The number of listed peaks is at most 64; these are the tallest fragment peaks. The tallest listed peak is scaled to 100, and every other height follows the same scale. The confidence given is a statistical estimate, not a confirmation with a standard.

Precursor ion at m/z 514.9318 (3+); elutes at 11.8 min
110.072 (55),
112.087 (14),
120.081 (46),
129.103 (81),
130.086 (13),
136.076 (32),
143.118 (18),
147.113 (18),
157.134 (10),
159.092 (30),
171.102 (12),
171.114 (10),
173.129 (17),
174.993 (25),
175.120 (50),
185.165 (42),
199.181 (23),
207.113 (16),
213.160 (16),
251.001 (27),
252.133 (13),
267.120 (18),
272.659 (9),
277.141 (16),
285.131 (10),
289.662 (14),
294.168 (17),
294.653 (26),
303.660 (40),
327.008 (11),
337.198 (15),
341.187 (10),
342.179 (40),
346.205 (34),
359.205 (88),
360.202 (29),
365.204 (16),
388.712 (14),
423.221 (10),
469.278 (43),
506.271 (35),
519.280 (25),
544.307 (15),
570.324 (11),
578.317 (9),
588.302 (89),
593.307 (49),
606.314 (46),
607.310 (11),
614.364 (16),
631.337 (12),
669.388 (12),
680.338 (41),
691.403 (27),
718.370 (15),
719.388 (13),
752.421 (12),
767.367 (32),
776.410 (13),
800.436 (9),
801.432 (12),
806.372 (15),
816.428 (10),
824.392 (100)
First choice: HRAPGSIGSSSFPSR
Confidence in the match: 99%
Not ruled out: nothing close
Molecular formula: C65H103N23O21; Precursor mass error: +2.4 ppm; Explained intensity: 60%; Bond coverage: 11 of 14; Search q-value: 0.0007; Species: Nitrospira moscoviensis; Cleavage: one end was not made by the enzyme; Order taken from the database: H1-R2, P4-G5, P13-S14
Marked peaks:
y1 +R: 175.120
y3 +PS: 359.205
y4 +F: 506.271
y5 +S: 593.307
y6 +S: 680.338
y7 +S: 767.367
y8 +G: 824.392
b2 +HR: 294.168
b3 +A: 365.204
b5 +PG: 519.280
b6 +S: 606.314
b6^2: 303.660
b7 +I: 719.388
b7^2: 360.202
b8 +G: 776.410
b8^2: 388.712
y3-NH3: 342.179
y3-H2O^2: 171.102
y8-H2O: 806.372
b2-NH3: 277.141
b6-H2O: 588.302
b6-H2O^2: 294.653
b9-H2O^2: 423.221
a6: 578.317
a7: 691.403
internal IG-CO: 143.118
internal IG: 171.114
imm(H): 110.072
imm(R-NH3): 112.087
imm(F): 120.081

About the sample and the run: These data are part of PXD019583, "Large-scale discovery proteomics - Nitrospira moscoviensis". Biological source: Nitrospira moscoviensis. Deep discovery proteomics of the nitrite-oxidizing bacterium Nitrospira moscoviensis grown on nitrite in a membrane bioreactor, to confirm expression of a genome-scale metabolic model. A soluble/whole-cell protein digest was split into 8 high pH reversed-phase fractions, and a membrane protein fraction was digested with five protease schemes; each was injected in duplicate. Sample conditions: strain: M-1; genome: NZ_CP011801.1; material: cells; medium: NOB mineral salts medium with nitrite; setting: membrane bioreactor, steady state; extract: membrane protein fraction (DDM solubilised). The digestion used trypsin. MS instrument: Q Exactive.